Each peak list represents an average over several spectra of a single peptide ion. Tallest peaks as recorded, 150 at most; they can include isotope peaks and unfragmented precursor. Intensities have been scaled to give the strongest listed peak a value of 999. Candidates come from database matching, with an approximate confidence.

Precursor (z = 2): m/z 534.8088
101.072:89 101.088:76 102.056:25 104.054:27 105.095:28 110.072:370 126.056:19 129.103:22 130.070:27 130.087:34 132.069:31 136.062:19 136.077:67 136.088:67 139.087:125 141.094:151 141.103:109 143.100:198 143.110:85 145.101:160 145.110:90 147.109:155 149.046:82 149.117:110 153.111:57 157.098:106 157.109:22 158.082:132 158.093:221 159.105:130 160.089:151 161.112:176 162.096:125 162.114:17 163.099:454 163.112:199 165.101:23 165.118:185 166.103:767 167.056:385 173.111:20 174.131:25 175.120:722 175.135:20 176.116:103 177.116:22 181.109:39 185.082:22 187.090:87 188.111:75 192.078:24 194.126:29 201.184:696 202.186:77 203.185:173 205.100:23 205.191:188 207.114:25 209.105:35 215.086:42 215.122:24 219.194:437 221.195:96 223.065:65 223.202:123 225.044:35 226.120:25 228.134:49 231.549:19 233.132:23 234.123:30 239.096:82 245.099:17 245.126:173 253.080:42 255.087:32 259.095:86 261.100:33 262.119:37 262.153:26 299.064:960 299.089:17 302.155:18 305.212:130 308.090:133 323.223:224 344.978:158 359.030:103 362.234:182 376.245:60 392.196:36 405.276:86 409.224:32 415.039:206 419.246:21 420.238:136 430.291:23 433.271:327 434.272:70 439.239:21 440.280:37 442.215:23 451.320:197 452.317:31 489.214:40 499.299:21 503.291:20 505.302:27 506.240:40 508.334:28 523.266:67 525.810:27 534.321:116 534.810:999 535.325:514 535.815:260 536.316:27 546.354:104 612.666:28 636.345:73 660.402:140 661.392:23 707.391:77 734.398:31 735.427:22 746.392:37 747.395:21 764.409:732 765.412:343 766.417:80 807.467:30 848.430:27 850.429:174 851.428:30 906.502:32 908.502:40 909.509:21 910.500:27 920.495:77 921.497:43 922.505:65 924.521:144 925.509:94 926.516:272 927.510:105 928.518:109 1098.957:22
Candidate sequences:
* (+304.21)-GAINFSR	firm, 99%
Elemental formula: C40[13C]7H77N14[15N]O13 | Calculated monoisotopic mass: 1067.6030 Da | Intensity explained: 20% | Protein: Biodegradative arginine decarboxylase (adiA, P28629) | Protein's organism: Escherichia coli | Residues the ladder does not order: none
Peak assignments: 175.120 -> y1, 262.153 -> y2, 409.224 -> y3, 523.266 -> y4, 636.345 -> y5, 707.391 -> y6, 362.234 -> b1, 433.271 -> b2, 546.354 -> b3, 660.402 -> b4, 807.467 -> b5, 157.109 -> y1-H2O, 158.093 -> y1-NH3, 245.126 -> y2-NH3, 392.196 -> y3-NH3, 506.240 -> y4-NH3, 405.276 -> a2, 525.810 -> precursor-H2O^2+, 534.810 -> precursor^2+, 305.212 -> cleaved tag, 434.272 -> b2 isotope

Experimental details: Sampled organism(s): Escherichia coli. Method used for fragmentation: HCD.